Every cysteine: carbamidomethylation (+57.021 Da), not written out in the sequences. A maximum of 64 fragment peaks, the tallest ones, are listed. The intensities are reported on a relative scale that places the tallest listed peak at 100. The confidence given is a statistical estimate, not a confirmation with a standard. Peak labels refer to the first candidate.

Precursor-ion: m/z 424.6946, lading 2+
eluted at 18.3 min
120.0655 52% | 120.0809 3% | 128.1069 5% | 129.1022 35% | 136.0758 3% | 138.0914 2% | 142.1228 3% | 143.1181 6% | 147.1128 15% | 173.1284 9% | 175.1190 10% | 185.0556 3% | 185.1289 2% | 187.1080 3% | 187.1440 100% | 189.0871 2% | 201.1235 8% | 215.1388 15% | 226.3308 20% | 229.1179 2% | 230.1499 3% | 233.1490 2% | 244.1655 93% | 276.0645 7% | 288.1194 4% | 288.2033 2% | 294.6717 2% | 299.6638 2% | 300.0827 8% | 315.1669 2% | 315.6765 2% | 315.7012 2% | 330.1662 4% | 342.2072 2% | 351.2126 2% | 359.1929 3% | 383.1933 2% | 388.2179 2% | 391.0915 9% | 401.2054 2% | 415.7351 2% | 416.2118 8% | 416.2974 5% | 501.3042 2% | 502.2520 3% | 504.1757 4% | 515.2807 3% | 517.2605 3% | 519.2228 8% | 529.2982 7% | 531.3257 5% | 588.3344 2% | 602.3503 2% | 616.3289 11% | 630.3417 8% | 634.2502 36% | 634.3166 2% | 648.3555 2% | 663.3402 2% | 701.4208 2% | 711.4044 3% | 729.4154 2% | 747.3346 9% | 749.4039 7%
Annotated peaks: 147.1128 y1 +K, 244.1655 y2 +P, 359.1929 y3 +D, 519.2228 y4 +C, 634.2502 y5 +D, 747.3346 y6 +L, 215.1388 b2 +TL, 330.1662 b3 +D, 129.1022 y1-18, 187.1440 a2, 201.1235 internal LD-28, 229.1179 internal LD, 276.0645 internal DC, 391.0915 internal DCD, 504.1757 internal LDCD
Match: TLDCDPK
Assignment confidence: near certain
PTMs: only the fixed ones
Monoisotopic mass: 847.3746 Da
Precursor mass error: +0.1 ppm
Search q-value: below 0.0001

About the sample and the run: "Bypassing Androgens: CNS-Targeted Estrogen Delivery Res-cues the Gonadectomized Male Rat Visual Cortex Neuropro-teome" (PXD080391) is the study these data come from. Sample from Rattus norvegicus. The sample: strain: Brown Norway; material: visual cortex; treatment: orchiectomy. Peptides were generated by digestion with trypsin. Data were collected on Orbitrap Exploris 480.